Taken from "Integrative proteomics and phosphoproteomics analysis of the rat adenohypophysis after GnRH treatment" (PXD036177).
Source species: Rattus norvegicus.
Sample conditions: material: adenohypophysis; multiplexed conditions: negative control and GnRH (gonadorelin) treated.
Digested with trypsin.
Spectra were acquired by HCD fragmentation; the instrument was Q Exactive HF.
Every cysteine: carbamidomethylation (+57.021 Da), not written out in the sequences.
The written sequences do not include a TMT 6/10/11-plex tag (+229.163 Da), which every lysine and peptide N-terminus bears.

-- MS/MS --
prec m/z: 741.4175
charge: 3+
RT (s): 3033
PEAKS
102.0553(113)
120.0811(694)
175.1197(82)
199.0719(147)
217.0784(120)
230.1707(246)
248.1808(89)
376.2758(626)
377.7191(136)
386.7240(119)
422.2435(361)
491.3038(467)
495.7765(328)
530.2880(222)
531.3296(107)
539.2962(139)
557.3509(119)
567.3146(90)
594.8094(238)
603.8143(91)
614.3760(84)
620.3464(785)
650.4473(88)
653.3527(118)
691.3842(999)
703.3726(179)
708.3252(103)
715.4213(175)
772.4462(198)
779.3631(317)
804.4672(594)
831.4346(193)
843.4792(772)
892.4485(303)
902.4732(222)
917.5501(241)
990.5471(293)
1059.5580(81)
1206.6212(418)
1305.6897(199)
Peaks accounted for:
- imm E, 102.0553
- imm F, 120.0811
- tag ion, 230.1707
- y1, 376.2758
- y2, 491.3038
- b3, 557.3509
- b4, 614.3760
- y3, 620.3464
- y4, 691.3842
- b5, 715.4213
- b6, 772.4462
- y5, 804.4672
- b7, 843.4792
- y6, 917.5501
- b8, 990.5471
- b10, 1206.6212
- b11, 1305.6897
Peptide matches:
* DVLGTGAFSEVILAEDK - very strong
Modified residues: only the fixed ones; Molecular formula: C94[13C]8H166N20[15N]2O32; Monoisotopic mass: 2221.2248 Da; Precursor mass error: +2.7 ppm; Intensity explained: 64%; Protein match: Calcium/calmodulin-dependent protein kinase type 1 (Camk1, Q63450); Residues: 24-40; Stretches of unproven order: D1-L3, S9-E10
Further peaks fit a co-eluting peptide: EMSMALLSNLAQGDTLAAR, charge 3, m/z 741.06; its peaks: y1 175.1197, y5 531.3296, y7 703.3726, b4 708.3252, b5 779.3631, y8 831.4346, b6 892.4485, y9 902.4732